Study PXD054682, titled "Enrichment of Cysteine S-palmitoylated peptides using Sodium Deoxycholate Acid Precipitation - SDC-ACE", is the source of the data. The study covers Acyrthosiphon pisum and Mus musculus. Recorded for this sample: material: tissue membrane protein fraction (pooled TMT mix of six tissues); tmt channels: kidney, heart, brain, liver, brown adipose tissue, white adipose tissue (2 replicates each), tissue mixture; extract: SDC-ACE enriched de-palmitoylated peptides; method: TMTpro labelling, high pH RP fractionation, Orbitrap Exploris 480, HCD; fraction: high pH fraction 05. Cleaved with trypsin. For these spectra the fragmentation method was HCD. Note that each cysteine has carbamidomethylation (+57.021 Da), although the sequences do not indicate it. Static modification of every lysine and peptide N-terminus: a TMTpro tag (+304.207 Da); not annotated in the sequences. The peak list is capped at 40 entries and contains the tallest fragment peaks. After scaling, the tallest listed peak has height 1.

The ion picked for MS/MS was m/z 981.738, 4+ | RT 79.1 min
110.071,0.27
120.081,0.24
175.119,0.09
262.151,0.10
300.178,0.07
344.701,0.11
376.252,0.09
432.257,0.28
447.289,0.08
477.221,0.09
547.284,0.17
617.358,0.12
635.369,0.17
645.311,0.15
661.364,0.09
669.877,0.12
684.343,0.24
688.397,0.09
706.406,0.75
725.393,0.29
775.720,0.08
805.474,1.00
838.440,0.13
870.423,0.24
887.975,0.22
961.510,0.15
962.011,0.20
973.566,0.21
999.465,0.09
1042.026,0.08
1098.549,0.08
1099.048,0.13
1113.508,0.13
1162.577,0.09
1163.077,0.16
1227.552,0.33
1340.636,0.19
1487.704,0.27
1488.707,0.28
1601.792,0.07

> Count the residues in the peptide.
32 amino acid residues.

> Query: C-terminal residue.
R (arginine).

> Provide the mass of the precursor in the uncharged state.
In daltons, 3922.923, from (m/z − 1.00728) × 4.

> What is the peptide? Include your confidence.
{"AATSAVPAPNHQPEVFCNQIFINNEWHDAVSR": "99%"}

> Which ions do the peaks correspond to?
mz,ion
110.07,imm(H)
120.08,imm(F)
175.12,y1
262.15,y2
376.25,b1
432.26,y4
447.29,b2
477.22,int. PNHQ
547.28,y5
617.36,b4-H2O
635.37,b4
645.31,int. PAPNHQ
661.36,b11(2+)
684.34,y6
688.40,b5-H2O
706.41,b5
725.39,b12(2+)
805.47,b6
838.44,b14(2+)
870.42,y7
887.98,b15(2+)
961.51,b16(2+)
962.01,b16(2+)+i
973.57,b8
999.47,y8
1098.55,b18(2+)
1099.05,b18(2+)+i
1113.51,y9
1162.58,b19(2+)
1163.08,b19(2+)+i
1227.55,y10
1340.64,y11
1487.70,y12
1488.71,y12+i